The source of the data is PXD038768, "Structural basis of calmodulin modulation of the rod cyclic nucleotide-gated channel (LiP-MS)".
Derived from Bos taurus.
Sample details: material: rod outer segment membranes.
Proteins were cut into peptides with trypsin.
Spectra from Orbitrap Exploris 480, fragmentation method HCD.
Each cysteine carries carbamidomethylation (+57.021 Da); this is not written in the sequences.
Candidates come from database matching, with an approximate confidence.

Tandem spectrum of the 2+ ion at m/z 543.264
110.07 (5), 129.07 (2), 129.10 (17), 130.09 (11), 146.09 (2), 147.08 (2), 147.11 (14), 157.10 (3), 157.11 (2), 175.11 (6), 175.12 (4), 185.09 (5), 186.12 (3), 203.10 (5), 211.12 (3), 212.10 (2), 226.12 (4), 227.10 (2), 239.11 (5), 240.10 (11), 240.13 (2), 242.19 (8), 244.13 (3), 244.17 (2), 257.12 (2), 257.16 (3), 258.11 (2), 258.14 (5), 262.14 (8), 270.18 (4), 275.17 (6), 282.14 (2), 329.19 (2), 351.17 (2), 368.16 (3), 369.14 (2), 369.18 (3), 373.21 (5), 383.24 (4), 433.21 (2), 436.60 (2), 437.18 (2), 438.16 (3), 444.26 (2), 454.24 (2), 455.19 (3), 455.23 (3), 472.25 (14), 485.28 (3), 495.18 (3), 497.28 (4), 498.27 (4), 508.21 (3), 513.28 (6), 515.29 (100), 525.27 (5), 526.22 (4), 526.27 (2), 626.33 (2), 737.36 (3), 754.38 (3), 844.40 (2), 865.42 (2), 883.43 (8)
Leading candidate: TTEQQDHVK
Probability correct: 99%
Formula: C44H72N14O18
Matched intensity: 26%
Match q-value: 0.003
Order taken from the database: H7-V8
Labelled peaks: 147.11 -> y1, 383.24 -> y3, 498.27 -> y4, 626.33 -> y5, 754.38 -> y6, 883.43 -> y7, 203.10 -> b2, 129.10 -> y1-H2O, 130.09 -> y1-NH3, 737.36 -> y6-NH3, 369.18 -> y6-NH3²⁺, 865.42 -> y7-H2O, 433.21 -> y7-H2O²⁺, 185.09 -> b2-H2O, 175.11 -> a2, 110.07 -> Imm-H